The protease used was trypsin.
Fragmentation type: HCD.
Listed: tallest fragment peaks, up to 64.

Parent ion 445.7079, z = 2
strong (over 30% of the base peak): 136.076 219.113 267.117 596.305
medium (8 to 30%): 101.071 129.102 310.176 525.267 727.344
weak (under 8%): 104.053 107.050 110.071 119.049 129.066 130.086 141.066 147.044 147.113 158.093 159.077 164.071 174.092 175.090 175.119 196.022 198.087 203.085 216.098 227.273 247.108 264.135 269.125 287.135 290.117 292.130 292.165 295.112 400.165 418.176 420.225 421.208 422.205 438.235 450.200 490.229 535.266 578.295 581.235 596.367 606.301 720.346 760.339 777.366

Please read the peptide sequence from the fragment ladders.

Precursor record: m/z 445.7079 | charge 2+ | neutral mass 889.401 Da.

The y series goes from the C-terminus, and its starting value is water plus a proton (19.018):
y1 147.113: +128.095 = K
y2 310.176: +163.063 = Y
y3 438.235: +128.059 = Q
y4 525.267: +87.032 = S
y5 596.305: +71.038 = A
y6 727.344: +131.039 = M
Interval from the last y ion to the full peptide (MH+): 163.06 = Y

We read the b series from the N-terminus, starting from a proton (1.007):
b2 295.112: +294.105 = a gap that fits F + M(+15.99), or M + Y (order open)
b? 581.235: +286.123 = a gap of unknown composition
Difference between MH+ less water and the last b ion: 291.16 = a gap that fits K + Y (order open)

The sequence assigned to this spectrum is YMASQYK, and its computed mass is 889.400 Da.

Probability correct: 99%
Ions assigned: 136.076 [immonium Y] | 267.117 [a2] | 596.305 [y5] | 310.176 [y2] | 727.344 [y6] | 101.071 [immonium Q] | 525.267 [y4] | 129.102 [y1-H2O] | 147.113 [y1] | 269.125 [int(ASQ-H2O)] | 421.208 [y3-NH3] | 287.135 [int(ASQ)] | 216.098 [int(SQ)] | 104.053 [immonium M] | 295.112 [b2] | 578.295 [y5-H2O] | 420.225 [y3-H2O] | 438.235 [y3] | 130.086 [y1-NH3] | 292.165 [y2-H2O] | 203.085 [int(MA)] | 418.176 [int(MASQ)] | 450.200 [int(ASQY)] | 290.117 [int(MAS)] | 264.135 [int(QY-CO)] | 292.130 [int(QY)] | 159.077 [int(AS)] | 581.235 [b5] | 141.066 [int(AS-H2O)] | 175.090 [int(MA-CO)] | 198.087 [int(SQ-H2O)]